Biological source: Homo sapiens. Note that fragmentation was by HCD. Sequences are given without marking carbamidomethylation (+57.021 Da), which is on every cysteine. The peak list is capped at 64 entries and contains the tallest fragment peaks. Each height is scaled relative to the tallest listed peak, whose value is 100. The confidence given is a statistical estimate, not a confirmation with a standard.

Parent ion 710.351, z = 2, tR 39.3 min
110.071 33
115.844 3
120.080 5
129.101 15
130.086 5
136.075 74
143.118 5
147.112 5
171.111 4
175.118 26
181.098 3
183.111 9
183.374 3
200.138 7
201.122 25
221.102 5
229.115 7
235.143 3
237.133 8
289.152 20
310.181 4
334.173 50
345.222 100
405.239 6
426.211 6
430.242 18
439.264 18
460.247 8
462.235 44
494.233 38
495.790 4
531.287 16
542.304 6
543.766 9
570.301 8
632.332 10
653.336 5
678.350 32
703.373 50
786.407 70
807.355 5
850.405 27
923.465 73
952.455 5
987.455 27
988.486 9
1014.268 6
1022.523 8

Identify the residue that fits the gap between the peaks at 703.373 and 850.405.
The gap equals 147.032 and corresponds to methionine (M) with oxidation, which has a residue mass of 147.035.

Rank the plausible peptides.
GLYVHM[Oxidation]ATADGLR
ID confidence: very strong

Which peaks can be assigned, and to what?
m/z 110.07: H immonium
m/z 136.08: Y immonium
m/z 143.12: a2
m/z 171.11: b2
m/z 175.12: y1
m/z 237.13: int(VH)
m/z 334.17: b3
m/z 345.22: y3
m/z 460.25: y4
m/z 462.24: y9-CH4SO²⁺
m/z 494.23: y9²⁺
m/z 531.29: y5
m/z 542.30: a5
m/z 543.77: y10²⁺
m/z 570.30: b5
m/z 632.33: y6
m/z 653.34: b6-CH4SO
m/z 678.35: prec-CH4SO²⁺
m/z 703.37: y7
m/z 786.41: y8-CH4SO
m/z 850.41: y8
m/z 923.47: y9-CH4SO
m/z 987.46: y9